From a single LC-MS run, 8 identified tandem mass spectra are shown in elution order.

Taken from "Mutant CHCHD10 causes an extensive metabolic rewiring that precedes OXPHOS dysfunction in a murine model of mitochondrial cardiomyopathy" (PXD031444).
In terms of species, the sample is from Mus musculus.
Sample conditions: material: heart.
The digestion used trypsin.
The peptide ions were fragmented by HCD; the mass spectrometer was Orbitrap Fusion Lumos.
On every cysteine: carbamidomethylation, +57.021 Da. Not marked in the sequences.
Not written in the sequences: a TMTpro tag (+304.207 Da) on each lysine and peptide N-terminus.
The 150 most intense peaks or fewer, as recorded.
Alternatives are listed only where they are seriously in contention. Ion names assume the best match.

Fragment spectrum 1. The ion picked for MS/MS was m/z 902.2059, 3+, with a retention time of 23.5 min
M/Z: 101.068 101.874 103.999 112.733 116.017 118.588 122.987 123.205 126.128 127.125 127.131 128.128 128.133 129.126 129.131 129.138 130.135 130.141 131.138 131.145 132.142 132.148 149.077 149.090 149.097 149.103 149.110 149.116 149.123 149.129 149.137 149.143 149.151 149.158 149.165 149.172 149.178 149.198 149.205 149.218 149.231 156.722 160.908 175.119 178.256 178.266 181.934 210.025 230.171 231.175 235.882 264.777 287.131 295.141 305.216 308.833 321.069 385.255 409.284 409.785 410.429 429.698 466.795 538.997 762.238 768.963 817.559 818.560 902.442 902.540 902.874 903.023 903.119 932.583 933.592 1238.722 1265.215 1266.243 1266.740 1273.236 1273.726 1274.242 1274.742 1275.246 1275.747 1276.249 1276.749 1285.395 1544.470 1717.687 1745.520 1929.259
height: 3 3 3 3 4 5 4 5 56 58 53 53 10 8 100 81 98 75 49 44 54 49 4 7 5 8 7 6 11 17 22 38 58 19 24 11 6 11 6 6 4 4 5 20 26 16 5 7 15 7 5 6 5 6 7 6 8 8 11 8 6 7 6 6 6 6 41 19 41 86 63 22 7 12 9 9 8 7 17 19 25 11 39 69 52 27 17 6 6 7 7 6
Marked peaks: 129.131 tag reporter, 130.135 tag reporter, 129.138 tag reporter, 130.141 tag reporter, 127.125 tag reporter, 126.128 tag reporter, 132.142 tag reporter, 127.131 tag reporter, 128.128 tag reporter, 131.138 tag reporter, 132.148 tag reporter, 131.145 tag reporter, 817.559 y4, 175.119 y1, 818.560 y4 M+1, 932.583 y5, 409.284 y4^2, 128.133 tag reporter, 933.592 y5 M+1, 409.785 y4^2 M+1, 129.126 tag reporter, 385.255 y3, 305.216 intact tag, 466.795 y5^2
Leading candidate: TKEEEKDDKPIR
Match probability: 90%
Alternatives: none found

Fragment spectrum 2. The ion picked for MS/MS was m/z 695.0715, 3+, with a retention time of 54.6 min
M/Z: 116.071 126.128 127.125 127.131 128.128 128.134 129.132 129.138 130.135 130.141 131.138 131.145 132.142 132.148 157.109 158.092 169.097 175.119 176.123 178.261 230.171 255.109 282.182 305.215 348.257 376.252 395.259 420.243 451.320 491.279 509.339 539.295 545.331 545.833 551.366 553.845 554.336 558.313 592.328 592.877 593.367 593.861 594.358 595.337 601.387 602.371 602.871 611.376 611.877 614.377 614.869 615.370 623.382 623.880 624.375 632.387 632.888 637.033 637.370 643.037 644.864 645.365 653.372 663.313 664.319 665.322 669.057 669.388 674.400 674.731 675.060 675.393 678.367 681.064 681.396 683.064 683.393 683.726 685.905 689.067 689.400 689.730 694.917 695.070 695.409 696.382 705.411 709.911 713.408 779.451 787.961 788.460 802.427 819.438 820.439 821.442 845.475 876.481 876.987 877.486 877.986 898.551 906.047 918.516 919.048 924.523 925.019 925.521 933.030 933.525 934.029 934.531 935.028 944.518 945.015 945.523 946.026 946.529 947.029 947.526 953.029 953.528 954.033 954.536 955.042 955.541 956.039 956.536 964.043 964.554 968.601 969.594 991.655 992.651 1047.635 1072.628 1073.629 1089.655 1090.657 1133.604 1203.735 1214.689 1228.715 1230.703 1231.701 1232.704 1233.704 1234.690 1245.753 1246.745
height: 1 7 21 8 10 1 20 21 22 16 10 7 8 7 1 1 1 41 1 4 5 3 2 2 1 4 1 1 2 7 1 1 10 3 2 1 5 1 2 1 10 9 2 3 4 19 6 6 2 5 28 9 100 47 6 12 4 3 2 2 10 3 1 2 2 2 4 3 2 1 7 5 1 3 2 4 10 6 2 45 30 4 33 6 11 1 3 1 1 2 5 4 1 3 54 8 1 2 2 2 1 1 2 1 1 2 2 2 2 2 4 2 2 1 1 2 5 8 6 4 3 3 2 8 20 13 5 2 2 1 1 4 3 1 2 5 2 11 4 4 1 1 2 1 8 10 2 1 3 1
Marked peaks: 623.382 y11-18^2, 820.439 b5, 623.880 y11-18^2 M+1, 689.067 precursor-18^3, 175.119 y1, 689.400 precursor-18^3 M+1, 130.135 tag reporter, 127.125 tag reporter, 129.138 tag reporter, 955.042 b15^2, 129.132 tag reporter, 130.141 tag reporter, 955.541 b15^2 M+1, 632.387 y11^2, 695.409 precursor^3 M+1, 128.128 tag reporter, 131.138 tag reporter, 946.529 b15-17^2, 127.131 tag reporter, 821.442 b5 M+1, 132.142 tag reporter, 132.148 tag reporter, 491.279 b2, 126.128 tag reporter, 131.145 tag reporter, 695.070 precursor^3, 947.029 b15-17^2 M+1, 787.961 y14-18^2, 956.039 b15^2 M+2, 376.252 b1, 632.888 y11^2 M+1, 788.460 y14-18^2 M+1, 947.526 b15-17^2 M+2, 689.730 precursor-18^3 M+2, 705.411 b4, 1245.753 y11-18, 592.328 b3, 956.536 b15^2 M+3, 282.182 internal-PAL, 551.366 internal-PALLR, 685.905 b10^2, 305.215 intact tag, 169.097 internal-PA, 158.092 y1-17, 539.295 internal-PGRLD, 157.109 y1-18, 1214.689 b9, 176.123 y1 M+1, 713.408 y6, 802.427 b5-18, 348.257 a1, 128.134 tag reporter, 845.475 y15-18^2
Leading candidate: ADTLDPALLRPGRLDR
Match probability: 99%
Alternatives: none found

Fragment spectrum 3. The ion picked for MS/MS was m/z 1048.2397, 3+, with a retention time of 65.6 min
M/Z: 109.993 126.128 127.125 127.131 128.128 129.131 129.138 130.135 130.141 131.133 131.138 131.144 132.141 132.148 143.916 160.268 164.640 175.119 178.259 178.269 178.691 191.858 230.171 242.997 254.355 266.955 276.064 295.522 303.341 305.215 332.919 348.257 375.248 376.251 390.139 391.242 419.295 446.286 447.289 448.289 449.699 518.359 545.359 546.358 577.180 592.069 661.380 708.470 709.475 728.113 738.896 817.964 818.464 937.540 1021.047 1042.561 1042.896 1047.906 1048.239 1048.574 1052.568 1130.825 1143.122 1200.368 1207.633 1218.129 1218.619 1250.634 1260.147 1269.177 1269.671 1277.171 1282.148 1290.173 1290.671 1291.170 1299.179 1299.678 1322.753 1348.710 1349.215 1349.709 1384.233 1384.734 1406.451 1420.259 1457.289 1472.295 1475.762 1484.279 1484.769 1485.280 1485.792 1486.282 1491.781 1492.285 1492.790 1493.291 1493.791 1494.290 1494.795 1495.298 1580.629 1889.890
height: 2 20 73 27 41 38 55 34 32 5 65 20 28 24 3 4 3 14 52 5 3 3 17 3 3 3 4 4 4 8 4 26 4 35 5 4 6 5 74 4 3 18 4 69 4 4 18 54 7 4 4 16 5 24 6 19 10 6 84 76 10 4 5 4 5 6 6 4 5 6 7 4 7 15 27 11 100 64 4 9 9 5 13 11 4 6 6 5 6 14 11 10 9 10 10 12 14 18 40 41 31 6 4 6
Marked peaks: 1299.179 y21^2, 1048.239 precursor^3, 1048.574 precursor^3 M+1, 447.289 b2, 127.125 tag reporter, 546.358 b3, 131.138 tag reporter, 1299.678 y21^2 M+1, 129.138 tag reporter, 708.470 y3, 128.128 tag reporter, 129.131 tag reporter, 376.251 b1, 130.135 tag reporter, 130.141 tag reporter, 132.141 tag reporter, 127.131 tag reporter, 1290.671 y21-17^2, 348.257 a1, 132.148 tag reporter, 937.540 y5, 131.144 tag reporter, 126.128 tag reporter, 1042.561 precursor-17^3, 518.359 a3, 661.380 y8^2, 817.964 y11^2, 1290.173 y21-18^2, 175.119 y1, 1384.233 y23^2, 1384.734 y23^2 M+1, 1291.170 y21-17^2 M+1, 1052.568 y6, 1042.896 precursor-17^3 M+1, 1348.710 y22^2, 1349.215 y22^2 M+1, 305.215 intact tag, 709.475 y3 M+1, 419.295 a2, 1218.129 b21^2, 818.464 y11^2 M+1, 131.133 tag reporter, 1349.709 y22^2 M+2, 448.289 b2 M+1
Leading candidate: AAVPSGASTGIYEALELRDNDKTR
Match probability: 90%
Alternatives: none found

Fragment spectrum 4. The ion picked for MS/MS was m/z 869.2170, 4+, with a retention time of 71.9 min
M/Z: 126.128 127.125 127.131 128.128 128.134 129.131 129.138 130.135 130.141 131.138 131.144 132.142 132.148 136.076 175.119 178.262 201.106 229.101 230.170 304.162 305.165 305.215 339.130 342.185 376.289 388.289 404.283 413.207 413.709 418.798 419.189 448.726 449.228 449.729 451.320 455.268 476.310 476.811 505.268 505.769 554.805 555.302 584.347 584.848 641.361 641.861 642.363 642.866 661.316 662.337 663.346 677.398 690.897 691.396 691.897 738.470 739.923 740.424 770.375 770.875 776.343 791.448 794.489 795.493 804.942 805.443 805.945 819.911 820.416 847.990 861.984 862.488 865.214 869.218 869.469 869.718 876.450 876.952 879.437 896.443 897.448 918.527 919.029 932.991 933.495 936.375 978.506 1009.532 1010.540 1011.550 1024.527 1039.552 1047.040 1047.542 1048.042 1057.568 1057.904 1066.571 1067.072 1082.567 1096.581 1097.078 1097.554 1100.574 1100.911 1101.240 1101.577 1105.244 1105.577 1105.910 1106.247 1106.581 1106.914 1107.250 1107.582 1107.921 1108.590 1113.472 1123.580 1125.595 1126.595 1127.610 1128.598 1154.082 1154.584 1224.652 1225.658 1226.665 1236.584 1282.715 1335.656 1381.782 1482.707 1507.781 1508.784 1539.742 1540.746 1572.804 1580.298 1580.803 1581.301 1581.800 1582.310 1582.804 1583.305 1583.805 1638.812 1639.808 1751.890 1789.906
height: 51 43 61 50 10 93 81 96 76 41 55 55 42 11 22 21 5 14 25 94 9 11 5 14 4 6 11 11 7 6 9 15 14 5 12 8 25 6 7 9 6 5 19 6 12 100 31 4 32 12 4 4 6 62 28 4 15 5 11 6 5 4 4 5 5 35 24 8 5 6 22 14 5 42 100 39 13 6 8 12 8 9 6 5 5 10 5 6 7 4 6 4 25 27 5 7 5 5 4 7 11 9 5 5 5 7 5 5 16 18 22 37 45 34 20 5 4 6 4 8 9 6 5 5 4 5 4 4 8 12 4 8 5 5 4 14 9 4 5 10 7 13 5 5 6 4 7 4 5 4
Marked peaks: 641.861 b6^2, 869.469 precursor^4 M+1, 130.135 tag reporter, 304.162 y2, 129.131 tag reporter, 129.138 tag reporter, 130.141 tag reporter, 691.396 b7^2, 127.131 tag reporter, 132.142 tag reporter, 131.144 tag reporter, 126.128 tag reporter, 128.128 tag reporter, 127.125 tag reporter, 132.148 tag reporter, 869.218 precursor^4, 131.138 tag reporter, 869.718 precursor^4 M+2, 805.443 b9^2, 661.316 y5, 642.363 b6^2 M+1, 691.897 b7^2 M+1, 1047.542 y15^2 M+1, 1047.040 y15^2, 476.310 b3^2, 805.945 b9^2 M+1, 861.984 b10^2, 175.119 y1, 584.347 b5^2, 739.923 b8^2, 862.488 b10^2 M+1, 229.101 internal-PM, 1539.742 y10, 342.185 internal-PMI, 876.450 y12^2, 1282.715 b6, 1096.581 y16^2, 770.375 y10^2, 404.283 b1, 305.215 intact tag, 128.134 tag reporter, 936.375 y7, 918.527 b11^2, 1097.078 y16^2 M+1, 419.189 y3, 1540.746 y10 M+1, 305.165 y2 M+1, 455.268 internal-PMIL, 1381.782 b7, 819.911 y11^2, 1638.812 y11, 1057.568 b20^3, 1101.240 b21^3 M+2, 876.952 y12^2 M+1, 476.811 b3^2 M+1, 919.029 b11^2 M+1, 418.798 b2^2, 584.848 b5^2 M+1, 770.875 y10^2 M+1, 820.416 y11^2 M+1, 933.495 y13^2 M+1, 1751.890 y12, 740.424 b8^2 M+1, 1100.574 b21^3, 201.106 internal-PM-28, 1154.082 y17^2, 1048.042 y15^2 M+2, 1100.911 b21^3 M+1, 932.991 y13^2, 776.343 y6, 1482.707 y9, 1101.577 b21^3 M+3, 1057.904 b20^3 M+1, 376.289 a1, 1154.584 y17^2 M+1, 1639.808 y11 M+1, 642.866 b6^2 M+2
Leading candidate: VKDTDDVPMILVGNKCDLEDER
Match probability: 99%
Alternatives: none found

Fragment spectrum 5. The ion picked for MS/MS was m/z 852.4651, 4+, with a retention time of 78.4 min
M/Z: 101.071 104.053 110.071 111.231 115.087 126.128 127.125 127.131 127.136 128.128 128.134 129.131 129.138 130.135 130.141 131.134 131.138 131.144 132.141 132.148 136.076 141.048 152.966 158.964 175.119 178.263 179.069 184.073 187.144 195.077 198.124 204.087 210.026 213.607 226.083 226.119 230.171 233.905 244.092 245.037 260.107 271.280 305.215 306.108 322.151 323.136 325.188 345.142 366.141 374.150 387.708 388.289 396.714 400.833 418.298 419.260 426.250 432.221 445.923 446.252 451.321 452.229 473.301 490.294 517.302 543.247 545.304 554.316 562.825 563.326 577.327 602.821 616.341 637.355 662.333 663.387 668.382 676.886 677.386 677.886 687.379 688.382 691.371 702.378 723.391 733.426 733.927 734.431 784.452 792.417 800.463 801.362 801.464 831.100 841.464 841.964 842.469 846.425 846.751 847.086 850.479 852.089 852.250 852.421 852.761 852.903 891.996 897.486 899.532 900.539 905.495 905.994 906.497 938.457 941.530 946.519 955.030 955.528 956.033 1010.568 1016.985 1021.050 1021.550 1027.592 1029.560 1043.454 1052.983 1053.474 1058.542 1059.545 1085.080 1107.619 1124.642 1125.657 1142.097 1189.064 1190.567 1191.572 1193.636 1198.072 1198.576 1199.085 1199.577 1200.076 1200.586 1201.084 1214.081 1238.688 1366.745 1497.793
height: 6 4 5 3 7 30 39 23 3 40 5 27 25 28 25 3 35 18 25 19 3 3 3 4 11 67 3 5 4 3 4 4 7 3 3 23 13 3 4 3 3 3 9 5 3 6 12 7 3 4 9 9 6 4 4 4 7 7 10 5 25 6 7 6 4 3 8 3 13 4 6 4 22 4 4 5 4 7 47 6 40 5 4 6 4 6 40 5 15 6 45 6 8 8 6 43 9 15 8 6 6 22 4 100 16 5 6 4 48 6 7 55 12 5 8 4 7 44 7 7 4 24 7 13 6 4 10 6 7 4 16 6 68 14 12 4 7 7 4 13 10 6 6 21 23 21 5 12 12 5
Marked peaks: 1124.642 y10, 905.994 b11^2, 899.532 y8, 677.386 b7^2, 800.463 y7, 955.528 b12^2, 841.964 b10^2, 687.379 y6, 733.927 b8^2, 128.128 tag reporter, 127.125 tag reporter, 131.138 tag reporter, 126.128 tag reporter, 130.135 tag reporter, 129.131 tag reporter, 129.138 tag reporter, 132.141 tag reporter, 130.141 tag reporter, 1021.050 b13^2, 127.131 tag reporter, 226.119 internal-PQ, 616.341 y5, 132.148 tag reporter, 131.144 tag reporter, 1085.080 b14^2, 784.452 b9^2, 562.825 y10^2, 1027.592 y9, 325.188 internal-PQV, 1238.688 y11, 1142.097 b15^2, 906.497 b11^2 M+1, 1366.745 y12, 175.119 y1, 842.469 b10^2 M+1, 305.215 intact tag, 801.464 y7 M+1, 545.304 y4, 1010.568 y9-17, 432.221 y3, 1021.550 b13^2 M+1, 956.033 b12^2 M+1, 345.142 internal-NTE, 677.886 b7^2 M+1, 490.294 b2, 792.417 b5, 101.071 imm(Q), 577.327 b3, 900.539 y8 M+1, 1107.619 y10-17, 1497.793 y13, 734.431 b8^2 M+1, 128.134 tag reporter, 688.382 y6 M+1, 198.124 internal-PQ-28, 897.486 b11-17^2, 691.371 b4, 563.326 y10^2 M+1, 946.519 b12-18^2, 668.382 b7-18^2, 244.092 internal-DQ, 104.053 imm(M), 374.150 internal-MQN, 419.260 b1, 554.316 y10-17^2, 127.136 tag reporter, 260.107 internal-MQ, 131.134 tag reporter
Leading candidate: NASNTEKLTDQVMQNPQVLAALQER
Match probability: 99%
Alternatives: none found

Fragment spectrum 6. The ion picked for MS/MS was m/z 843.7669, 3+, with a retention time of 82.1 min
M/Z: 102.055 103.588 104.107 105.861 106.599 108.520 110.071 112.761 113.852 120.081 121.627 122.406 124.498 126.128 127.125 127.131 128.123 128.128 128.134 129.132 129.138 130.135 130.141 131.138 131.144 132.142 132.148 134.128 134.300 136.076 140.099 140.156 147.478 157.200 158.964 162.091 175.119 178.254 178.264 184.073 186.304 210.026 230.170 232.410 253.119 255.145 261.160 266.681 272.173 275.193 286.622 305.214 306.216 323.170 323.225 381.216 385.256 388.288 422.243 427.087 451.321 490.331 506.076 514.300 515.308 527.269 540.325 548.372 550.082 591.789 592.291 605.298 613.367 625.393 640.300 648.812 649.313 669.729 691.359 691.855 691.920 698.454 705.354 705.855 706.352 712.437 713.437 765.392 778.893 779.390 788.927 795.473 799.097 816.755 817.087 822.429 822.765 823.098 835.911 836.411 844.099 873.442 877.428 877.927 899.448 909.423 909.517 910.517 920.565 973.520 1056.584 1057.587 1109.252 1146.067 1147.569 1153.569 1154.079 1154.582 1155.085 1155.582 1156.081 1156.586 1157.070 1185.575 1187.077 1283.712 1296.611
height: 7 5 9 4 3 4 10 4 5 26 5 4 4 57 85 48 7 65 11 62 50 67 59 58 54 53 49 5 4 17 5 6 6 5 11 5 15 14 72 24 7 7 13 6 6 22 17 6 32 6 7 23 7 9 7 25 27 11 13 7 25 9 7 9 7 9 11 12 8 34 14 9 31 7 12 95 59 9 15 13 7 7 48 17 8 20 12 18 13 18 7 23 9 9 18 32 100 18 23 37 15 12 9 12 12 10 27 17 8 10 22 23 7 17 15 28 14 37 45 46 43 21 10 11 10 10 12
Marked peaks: 648.812 b8^2, 127.125 tag reporter, 130.135 tag reporter, 128.128 tag reporter, 129.132 tag reporter, 130.141 tag reporter, 649.313 b8^2 M+1, 131.138 tag reporter, 126.128 tag reporter, 131.144 tag reporter, 132.142 tag reporter, 129.138 tag reporter, 132.148 tag reporter, 705.354 b9^2, 127.131 tag reporter, 836.411 b11^2 M+1, 591.789 b7^2, 822.429 precursor-64^3, 272.173 y2, 613.367 y5, 909.517 y8-64, 385.256 y3, 120.081 imm(F), 381.216 b4^2, 305.214 intact tag, 795.473 y7-64, 835.911 b11^2, 1057.587 y9-64 M+1, 1056.584 y9-64, 255.145 y2-17, 712.437 y6, 779.390 b10^2 M+1, 705.855 b9^2 M+1, 910.517 y8-64 M+1, 136.076 imm(Y), 175.119 y1, 592.291 b7^2 M+1, 778.893 b10^2, 640.300 b8-17^2, 873.442 b5-17, 1296.611 b8, 713.437 y6 M+1, 128.134 tag reporter, 909.423 b12^2, 973.520 y8, 1283.712 y11-64, 527.269 b6^2, 514.300 y4, 706.352 b9^2 M+2, 306.216 intact tag M+1, 102.055 imm(E), 128.123 tag reporter, 266.681 b2^2
Leading candidate: ARNDEYENLFNM[Oxidation]VVEIPR
Match probability: 99%
Alternatives: none found

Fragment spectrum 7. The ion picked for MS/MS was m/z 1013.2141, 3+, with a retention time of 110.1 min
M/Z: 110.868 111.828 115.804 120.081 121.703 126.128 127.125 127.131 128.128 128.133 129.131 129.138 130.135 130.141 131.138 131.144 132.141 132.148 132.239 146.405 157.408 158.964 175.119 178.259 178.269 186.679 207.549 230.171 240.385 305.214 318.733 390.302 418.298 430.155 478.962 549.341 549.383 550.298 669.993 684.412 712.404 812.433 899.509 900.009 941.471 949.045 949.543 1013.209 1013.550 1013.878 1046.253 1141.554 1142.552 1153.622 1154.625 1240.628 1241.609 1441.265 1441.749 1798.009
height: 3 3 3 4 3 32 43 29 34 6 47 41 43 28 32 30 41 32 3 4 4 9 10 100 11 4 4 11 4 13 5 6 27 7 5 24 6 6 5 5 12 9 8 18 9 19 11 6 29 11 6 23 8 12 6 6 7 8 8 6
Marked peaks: 129.131 tag reporter, 130.135 tag reporter, 127.125 tag reporter, 132.141 tag reporter, 129.138 tag reporter, 128.128 tag reporter, 132.148 tag reporter, 131.138 tag reporter, 126.128 tag reporter, 131.144 tag reporter, 127.131 tag reporter, 130.141 tag reporter, 418.298 b1, 549.341 b2, 1141.554 b7, 949.045 y13^2, 305.214 intact tag, 1153.622 y9, 712.404 b3, 949.543 y13^2 M+1, 175.119 y1, 941.471 y7, 812.433 y6, 1142.552 b7 M+1, 899.509 y12^2, 430.155 internal-GQED, 1798.009 y12, 550.298 y4, 1154.625 y9 M+1, 1013.209 precursor^3, 390.302 a1, 128.133 tag reporter, 1240.628 b8, 684.412 a3, 120.081 imm(F)
Leading candidate: LMYGQEDVPKDVLEYVVFER
Match probability: 99%
Alternatives: none found

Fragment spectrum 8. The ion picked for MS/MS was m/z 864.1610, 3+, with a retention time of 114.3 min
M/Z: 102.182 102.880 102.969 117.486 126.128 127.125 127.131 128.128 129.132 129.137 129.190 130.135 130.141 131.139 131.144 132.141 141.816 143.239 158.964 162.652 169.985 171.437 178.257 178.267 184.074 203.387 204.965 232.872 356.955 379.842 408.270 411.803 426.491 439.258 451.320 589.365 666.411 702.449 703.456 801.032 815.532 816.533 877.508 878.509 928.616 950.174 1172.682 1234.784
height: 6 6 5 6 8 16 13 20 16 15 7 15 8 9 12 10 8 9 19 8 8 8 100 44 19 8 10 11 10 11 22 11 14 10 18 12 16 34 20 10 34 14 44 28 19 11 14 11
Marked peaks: 877.508 y5, 815.532 b6, 702.449 b5, 878.509 y5 M+1, 703.456 b5 M+1, 128.128 tag reporter, 928.616 b7, 451.320 y1, 666.411 y3, 129.132 tag reporter, 127.125 tag reporter, 130.135 tag reporter, 129.137 tag reporter, 816.533 b6 M+1, 1172.682 b9, 127.131 tag reporter, 131.144 tag reporter, 589.365 b4, 132.141 tag reporter, 439.258 y5^2, 131.139 tag reporter, 126.128 tag reporter, 130.141 tag reporter
Leading candidate: GLGGILLEDIEEGLPNSQK
Match probability: 90%
Alternatives: none found